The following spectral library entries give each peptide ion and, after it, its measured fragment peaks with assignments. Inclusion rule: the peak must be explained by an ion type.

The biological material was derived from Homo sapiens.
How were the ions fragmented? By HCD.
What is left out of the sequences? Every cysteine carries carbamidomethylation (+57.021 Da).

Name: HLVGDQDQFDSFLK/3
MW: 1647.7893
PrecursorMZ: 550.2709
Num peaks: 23
147.113 34 y1
207.112 10 internal SF-CO
223.155 43 a2
235.107 24 internal SF
244.092 18 internal DQ
251.150 100 b2
260.197 37 y2
263.102 16 internal FD
332.123 27 internal FDS-H2O
332.208 41 b3-H2O
350.133 20 internal FDS
350.219 45 b3
433.726 8 y7-H2O(2+)
494.298 51 y4
522.265 80 b5
609.323 71 y5
650.322 30 b6
756.394 78 y6
765.352 36 b7
867.422 34 y7-NH3
884.452 18 y7
893.410 18 b8
999.478 16 y8
Confidence: 0.99

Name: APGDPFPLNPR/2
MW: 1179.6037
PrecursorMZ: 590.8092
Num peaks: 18
141.102 12 a2
155.081 2 internal PG
169.097 12 b2
175.118 10 y1
217.133 5 internal PF-CO
226.118 6 b3
245.126 7 internal PF
270.107 44 internal PGD
272.171 13 y2
341.144 44 b4
420.738 4 y7(2+)
555.289 26 y10(2+)
585.262 5 b6
596.349 49 y5
743.415 10 y6
840.469 100 y7
955.489 5 y8
1012.515 21 y9
Confidence: 0.99

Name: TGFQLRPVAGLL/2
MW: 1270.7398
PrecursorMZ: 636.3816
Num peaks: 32
120.081 52 imm. F
132.102 18 y1
143.118 16 internal VA-CO
159.077 8 b2
169.134 12 internal PV-CO
171.113 10 internal VA
197.129 10 internal PV
242.151 8 internal QL
245.187 14 y2
268.166 5 internal PVA
276.135 10 internal FQ
306.146 10 b3
325.188 6 internal PVAG
400.726 4 b7(2+)
434.205 7 b4
485.779 4 b9(2+)
505.284 5 b10-H2O(2+)
514.290 11 b10(2+)
569.368 7 y6
703.391 27 b6
725.469 25 y7
838.553 28 y8
871.516 14 a8
899.514 13 b8
942.555 11 a9
949.589 4 y9-NH3
966.612 25 y9
970.550 17 b9
999.576 13 a10
1027.572 100 b10
1112.661 21 a11
1140.656 20 b11
Confidence: 0.99

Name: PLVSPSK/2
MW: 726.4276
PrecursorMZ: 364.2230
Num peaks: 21
129.103 26 y1-H2O
130.087 16 y1-NH3
147.113 17 y1
157.098 3 internal SP-CO
183.150 100 a2
185.093 11 internal SP
187.108 2 internal VS
211.145 47 b2
216.135 4 y2-H2O
234.146 18 y2
272.126 3 internal SPS
310.214 7 b3
313.189 17 y3-H2O
331.198 100 y3
379.234 3 b4-H2O
397.248 12 b4
400.219 12 y4-H2O
418.231 61 y4
499.289 15 y5-H2O
517.300 78 y5
630.385 66 y6
Confidence: 0.99